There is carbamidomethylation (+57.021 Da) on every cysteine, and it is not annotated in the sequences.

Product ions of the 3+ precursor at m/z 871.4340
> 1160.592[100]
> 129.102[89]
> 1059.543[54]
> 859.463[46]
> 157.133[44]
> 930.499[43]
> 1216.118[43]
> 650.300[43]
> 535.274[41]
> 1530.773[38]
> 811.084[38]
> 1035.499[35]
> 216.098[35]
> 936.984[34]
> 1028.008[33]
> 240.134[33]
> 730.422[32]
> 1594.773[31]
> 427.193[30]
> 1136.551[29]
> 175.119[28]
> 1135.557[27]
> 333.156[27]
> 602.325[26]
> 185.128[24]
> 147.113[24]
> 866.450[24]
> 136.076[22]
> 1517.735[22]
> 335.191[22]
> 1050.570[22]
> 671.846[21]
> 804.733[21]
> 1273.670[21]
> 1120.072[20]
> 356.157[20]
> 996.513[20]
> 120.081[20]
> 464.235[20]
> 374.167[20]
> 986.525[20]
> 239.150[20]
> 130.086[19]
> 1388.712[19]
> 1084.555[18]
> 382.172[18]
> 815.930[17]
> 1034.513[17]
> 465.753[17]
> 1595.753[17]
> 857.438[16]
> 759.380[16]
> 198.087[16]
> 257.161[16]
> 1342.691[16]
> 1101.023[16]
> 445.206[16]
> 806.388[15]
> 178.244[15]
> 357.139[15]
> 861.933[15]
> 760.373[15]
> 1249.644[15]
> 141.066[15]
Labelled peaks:
120.081	immonium F
129.102	y1-H2O+
130.086	y1-NH3+
141.066	b2-H2O+
147.113	y1+
198.087	int(TGG-H2O)
216.098	int(TGG)
333.156	int(GFQ)
335.191	y3+
356.157	b4-H2O+
357.139	b4-NH3+
374.167	b4+
427.193	b5-H2O+
445.206	b5+
464.235	y4+
535.274	y5+
650.300	y6+
861.933	y17++
1028.008	y20++
1035.499	y11+
1084.555	y21++
1120.072	y22++
1136.551	y12+
1249.644	y13+
1530.773	y16-CH4SO+
1594.773	y16+
Peptide: GTNTAIGFQKPM[+15.9949]TITGGGTLN[+0.9840]AESTK
How sure: 90%
Other possibilities: GTNTAIGFQKP[+15.9949]MTITGGGTLN[+0.9840]AESTK - 5%
These differ only in where the modification sits.
Modifications: oxidation on M12 and deamidation on N21; Molecular formula: C110H182N30O41S; Theoretical neutral mass: 2611.2799 Da; Precursor mass error: +0.1 ppm; Share of listed intensity explained: 41%; Protein match: Peptidase (D2S45_08775, A0A425VMX0); Observed mass: 2611.280 Da

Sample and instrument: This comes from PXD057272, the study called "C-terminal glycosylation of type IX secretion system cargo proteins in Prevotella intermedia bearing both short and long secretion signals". Sample origin: Prevotella intermedia ATCC 25611 = DSM 20706. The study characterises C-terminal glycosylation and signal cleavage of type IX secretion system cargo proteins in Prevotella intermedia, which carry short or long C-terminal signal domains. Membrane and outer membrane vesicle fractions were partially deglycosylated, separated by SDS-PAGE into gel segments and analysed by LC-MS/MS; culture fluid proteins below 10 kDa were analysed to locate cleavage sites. Experimental condition: strain: ATCC 25611; medium: brain-heart infusion and tryptic soy broth with hemin, vitamin K and cysteine; time: 24 h growth. The digestion used trypsin. Which instrument? Orbitrap Fusion Lumos.